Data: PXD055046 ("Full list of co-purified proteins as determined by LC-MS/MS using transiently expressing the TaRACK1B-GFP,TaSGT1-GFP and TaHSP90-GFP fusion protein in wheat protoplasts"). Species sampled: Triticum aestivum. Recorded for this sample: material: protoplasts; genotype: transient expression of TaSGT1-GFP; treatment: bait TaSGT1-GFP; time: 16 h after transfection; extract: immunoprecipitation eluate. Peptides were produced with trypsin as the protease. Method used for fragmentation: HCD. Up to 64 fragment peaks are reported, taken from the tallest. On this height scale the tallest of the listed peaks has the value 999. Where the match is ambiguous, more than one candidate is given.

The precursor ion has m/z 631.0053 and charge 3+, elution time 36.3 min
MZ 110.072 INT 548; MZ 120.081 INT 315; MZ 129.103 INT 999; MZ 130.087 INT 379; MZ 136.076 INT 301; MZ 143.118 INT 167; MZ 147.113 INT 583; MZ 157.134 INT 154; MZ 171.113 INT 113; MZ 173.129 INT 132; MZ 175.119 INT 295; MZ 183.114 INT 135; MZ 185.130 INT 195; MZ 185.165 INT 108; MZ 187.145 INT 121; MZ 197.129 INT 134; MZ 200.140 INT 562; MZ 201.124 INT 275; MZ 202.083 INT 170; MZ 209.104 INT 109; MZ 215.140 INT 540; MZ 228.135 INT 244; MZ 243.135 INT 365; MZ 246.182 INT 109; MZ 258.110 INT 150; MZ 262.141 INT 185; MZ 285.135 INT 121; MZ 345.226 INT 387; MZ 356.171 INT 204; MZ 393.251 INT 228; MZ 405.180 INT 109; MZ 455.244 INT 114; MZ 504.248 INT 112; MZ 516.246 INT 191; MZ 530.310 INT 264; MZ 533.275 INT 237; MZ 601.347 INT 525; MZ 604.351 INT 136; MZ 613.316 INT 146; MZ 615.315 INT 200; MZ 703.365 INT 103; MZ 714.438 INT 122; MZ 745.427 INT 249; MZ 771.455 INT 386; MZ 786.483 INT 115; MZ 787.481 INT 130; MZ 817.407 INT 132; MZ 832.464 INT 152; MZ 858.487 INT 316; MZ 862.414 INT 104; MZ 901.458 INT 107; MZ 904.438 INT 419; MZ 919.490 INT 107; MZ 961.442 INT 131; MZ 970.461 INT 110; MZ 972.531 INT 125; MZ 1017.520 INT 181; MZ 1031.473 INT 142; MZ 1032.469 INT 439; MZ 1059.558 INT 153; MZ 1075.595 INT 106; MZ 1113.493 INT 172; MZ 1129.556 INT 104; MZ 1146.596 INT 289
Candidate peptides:
- KFEQVLSSNSGIAHFVK: 99%
Modifications: none
Bond coverage: 12 of 16
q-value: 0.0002
Protein match: Dienelactone hydrolase domain-containing protein (LOC123131988, A0A3B5YYM0)
Species: Triticum aestivum
Observed mass: 1889.994 Da
Stretches of unproven order: K1-Q4, V5-L6
Fragment matches:
110.072,imm H
120.081,imm F
129.103,y1-H2O
130.087,y1-NH3
147.113,y1
197.129,y3++
246.182,y2
356.171,int(AHF)
393.251,y3
405.180,int(FEQ)
455.244,int(AHFV)
504.248,int(FEQV)
516.246,b4-NH3
530.310,y4
533.275,b4
601.347,y5
615.315,b5-NH3
714.438,y6
745.427,b6
771.455,y7
832.464,b7
858.487,y8
919.490,b8
972.531,y9
1059.558,y10
1146.596,y11